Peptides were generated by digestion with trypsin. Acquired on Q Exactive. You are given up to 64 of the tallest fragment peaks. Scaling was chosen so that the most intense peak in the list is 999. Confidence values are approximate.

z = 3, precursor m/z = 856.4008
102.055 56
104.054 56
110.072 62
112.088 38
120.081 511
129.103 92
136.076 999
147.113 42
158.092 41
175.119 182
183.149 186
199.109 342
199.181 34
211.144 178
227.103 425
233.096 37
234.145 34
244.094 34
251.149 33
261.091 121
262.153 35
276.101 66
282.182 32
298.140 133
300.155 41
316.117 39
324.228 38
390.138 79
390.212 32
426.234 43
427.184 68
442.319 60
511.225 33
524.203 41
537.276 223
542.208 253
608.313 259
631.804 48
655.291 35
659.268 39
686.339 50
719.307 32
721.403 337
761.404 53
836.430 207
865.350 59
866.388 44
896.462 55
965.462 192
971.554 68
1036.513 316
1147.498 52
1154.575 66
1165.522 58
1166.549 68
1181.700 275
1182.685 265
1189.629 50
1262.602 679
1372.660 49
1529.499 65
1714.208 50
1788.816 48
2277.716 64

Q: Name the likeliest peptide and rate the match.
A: YSIM[Oxidation]QNEFYIPEAEDIAFQSR (secure, 99%)

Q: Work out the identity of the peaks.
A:
102.06,imm E
104.05,imm M
112.09,imm R-NH3
120.08,imm F
136.08,imm Y
158.09,y1-NH3
175.12,y1
183.15,internal-IP-CO
199.11,internal-PE-CO
211.14,internal-IP
227.10,internal-PE
233.10,b2-H2O
244.09,internal-NE
262.15,y2
276.10,internal-M[Oxidation]Q
298.14,internal-PEA
300.16,internal-DIA
316.12,internal-AED
390.21,y3
427.18,internal-PEAE
511.23,b4
537.28,y4
542.21,internal-PEAED
608.31,y5
631.80,y11^2+
655.29,internal-PEAEDI
721.40,y6
836.43,y7
865.35,b7-NH3
965.46,y8
1036.51,y9
1262.60,y11

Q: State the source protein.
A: Flavin-dependent thymidylate synthase (thyX, A0A0B7GX18, Treponema phagedenis), residues 105 to 125.